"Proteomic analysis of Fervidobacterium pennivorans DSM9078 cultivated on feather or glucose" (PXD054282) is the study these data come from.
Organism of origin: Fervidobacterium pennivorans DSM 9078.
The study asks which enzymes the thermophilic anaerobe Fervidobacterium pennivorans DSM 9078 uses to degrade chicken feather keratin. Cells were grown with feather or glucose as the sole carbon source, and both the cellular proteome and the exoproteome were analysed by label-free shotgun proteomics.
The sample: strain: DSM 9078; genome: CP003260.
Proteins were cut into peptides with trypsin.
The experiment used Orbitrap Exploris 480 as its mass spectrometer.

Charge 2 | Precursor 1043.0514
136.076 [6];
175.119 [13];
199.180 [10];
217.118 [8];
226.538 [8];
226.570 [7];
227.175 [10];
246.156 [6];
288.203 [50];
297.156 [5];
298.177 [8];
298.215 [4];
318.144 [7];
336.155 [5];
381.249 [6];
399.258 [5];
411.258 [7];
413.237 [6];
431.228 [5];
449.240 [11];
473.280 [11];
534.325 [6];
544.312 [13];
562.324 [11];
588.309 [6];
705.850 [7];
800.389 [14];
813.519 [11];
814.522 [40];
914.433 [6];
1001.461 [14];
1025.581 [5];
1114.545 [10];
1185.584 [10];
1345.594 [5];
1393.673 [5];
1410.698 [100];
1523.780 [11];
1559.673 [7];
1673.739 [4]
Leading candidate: LIATYLPQALSNPN[Deamidated]DLNAR [very high, 98%]
Modified residues: deamidation on N14
Calculated mass: 2084.0902 Da
Precursor error: -0.9 ppm
Share of listed intensity explained: 65%
Backbone bonds with an ion: 14 of 18
Order taken from the database: P7-Q8, P13-N14, L16-N17
Peak assignments: y1 175.12, y2 246.16, y4 473.28, y5 588.31, y7 800.39, y8 914.43, y9 1001.46, y10 1114.55, y11 1185.58, y13 1410.70, y13^2+ 705.85, y14 1523.78, b2 227.18, b3 298.22, b4 399.26, b5 562.32, y13-NH3 1393.67, b4-H2O 381.25, b5-H2O 544.31, a2 199.18, a5 534.33, internal PQA 297.16, internal ATY-H2O 318.14, internal ATY 336.16, internal IATY 449.24, Imm-Y 136.08